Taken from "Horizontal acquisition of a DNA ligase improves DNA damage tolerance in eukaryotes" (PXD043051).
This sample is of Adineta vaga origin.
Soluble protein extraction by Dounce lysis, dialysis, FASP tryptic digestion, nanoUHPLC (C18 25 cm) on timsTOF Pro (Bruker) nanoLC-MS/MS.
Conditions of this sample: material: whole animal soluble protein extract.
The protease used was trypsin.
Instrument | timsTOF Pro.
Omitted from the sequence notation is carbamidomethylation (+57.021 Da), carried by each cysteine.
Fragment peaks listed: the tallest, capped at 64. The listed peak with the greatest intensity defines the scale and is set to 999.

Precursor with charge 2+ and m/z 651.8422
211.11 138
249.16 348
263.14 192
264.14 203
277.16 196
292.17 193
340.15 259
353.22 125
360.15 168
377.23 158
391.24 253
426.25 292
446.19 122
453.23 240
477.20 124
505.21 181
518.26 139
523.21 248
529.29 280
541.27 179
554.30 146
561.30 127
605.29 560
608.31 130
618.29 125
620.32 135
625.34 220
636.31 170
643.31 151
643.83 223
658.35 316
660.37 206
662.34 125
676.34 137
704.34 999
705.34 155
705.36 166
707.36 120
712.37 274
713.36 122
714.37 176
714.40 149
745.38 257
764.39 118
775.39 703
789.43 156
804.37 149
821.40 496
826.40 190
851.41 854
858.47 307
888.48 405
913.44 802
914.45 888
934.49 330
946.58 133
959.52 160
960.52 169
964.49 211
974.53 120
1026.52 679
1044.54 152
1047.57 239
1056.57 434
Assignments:
263.14 → y2 +PF
391.24 → y3 +K
554.30 → y4 +Y
625.34 → y5 +A
712.37 → y6 +S
826.40 → y7 +N
913.44 → y8 +S
1026.52 → y9 +I
277.16 → b2 +YL
608.31 → y5-NH3
561.30 → y10-H2O²⁺
249.16 → a2
360.15 → int SNSA
914.45 → y8 isotope
Interpretation: YLISNSAYKPF
Confidence: high
Runners-up: -
Modifications: none | Chemical formula: C63H91N13O17 | Theoretical neutral mass: 1301.6656 Da | Matched intensity: 27% | Backbone bonds with an ion: 8 of 10 | Measured neutral mass: 1301.670 Da | Termini: one end was not made by the enzyme | Order not fixed by the main ion series: Y1-L2, P10-F11